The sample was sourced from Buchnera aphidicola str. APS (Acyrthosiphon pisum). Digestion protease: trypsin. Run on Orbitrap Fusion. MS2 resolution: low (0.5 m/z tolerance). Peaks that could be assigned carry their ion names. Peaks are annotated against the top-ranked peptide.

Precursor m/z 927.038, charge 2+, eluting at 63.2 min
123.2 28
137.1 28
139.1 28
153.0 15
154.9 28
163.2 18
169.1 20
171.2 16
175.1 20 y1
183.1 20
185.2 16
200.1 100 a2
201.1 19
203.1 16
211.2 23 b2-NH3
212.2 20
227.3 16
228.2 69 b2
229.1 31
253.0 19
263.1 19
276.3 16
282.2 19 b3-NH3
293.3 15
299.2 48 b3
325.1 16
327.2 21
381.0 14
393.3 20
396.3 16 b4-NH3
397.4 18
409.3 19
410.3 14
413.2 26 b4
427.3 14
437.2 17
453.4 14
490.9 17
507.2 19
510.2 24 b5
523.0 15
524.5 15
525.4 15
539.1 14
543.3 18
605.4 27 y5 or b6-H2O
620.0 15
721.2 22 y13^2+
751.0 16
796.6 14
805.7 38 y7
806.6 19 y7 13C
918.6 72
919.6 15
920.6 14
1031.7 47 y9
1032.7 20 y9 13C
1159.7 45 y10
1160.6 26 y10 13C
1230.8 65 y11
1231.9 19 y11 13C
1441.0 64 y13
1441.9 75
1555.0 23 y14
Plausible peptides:
1. NIANPIAQILSLSMLVR	almost certain
Chemical formula: C82H145N23O23S
Explained intensity: 46%
Source protein: 3-isopropylmalate dehydrogenase (leuB, P56933)
Protein positions: 294-310
Observed mass: 1852.061 Da
Order not fixed by the main ion series: N1-I2, S11-V16